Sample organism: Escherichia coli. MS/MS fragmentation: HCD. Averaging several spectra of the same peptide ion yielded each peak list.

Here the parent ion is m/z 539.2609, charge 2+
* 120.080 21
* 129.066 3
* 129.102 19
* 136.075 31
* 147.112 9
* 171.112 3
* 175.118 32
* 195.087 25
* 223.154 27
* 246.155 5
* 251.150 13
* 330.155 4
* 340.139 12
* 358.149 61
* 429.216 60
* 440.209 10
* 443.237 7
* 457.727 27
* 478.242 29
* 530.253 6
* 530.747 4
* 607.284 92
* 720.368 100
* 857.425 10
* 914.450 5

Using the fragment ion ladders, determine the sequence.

From precursor m/z 539.2609 and charge 2+, the neutral mass comes to 1076.507 Da.

The y series goes from the C-terminus, and its starting value is water plus a proton (19.018):
y1 175.118: +156.100 = R
y2 246.155: +71.037 = A
y4 478.242: +232.087 = possibly M + T
y5 607.284: +129.042 = E
y6 720.368: +113.084 = L/I
y7 857.425: +137.057 = H
y8 914.450: +57.025 = G
Taking the last y ion from MH+ leaves 163.06 = Y

Partial sequence: YGHLE[232.087 Da]AR. Any L could be I.

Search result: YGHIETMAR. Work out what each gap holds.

The gap of 232.087 is TM, calculated 232.088.
The peptide's calculated mass is 1076.507 Da.

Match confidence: firm
Explained peaks:
136.075	Imm-Y
175.118	y1
195.087	internal GH
223.154	internal HI-CO
246.155	y2
251.150	internal HI
330.155	a3
340.139	b3-H2O
358.149	b3
429.216	y7 2+
457.727	y8 2+
478.242	y4
530.253	p-H2O 2+
530.747	p-NH3 2+
607.284	y5
720.368	y6
857.425	y7
914.450	y8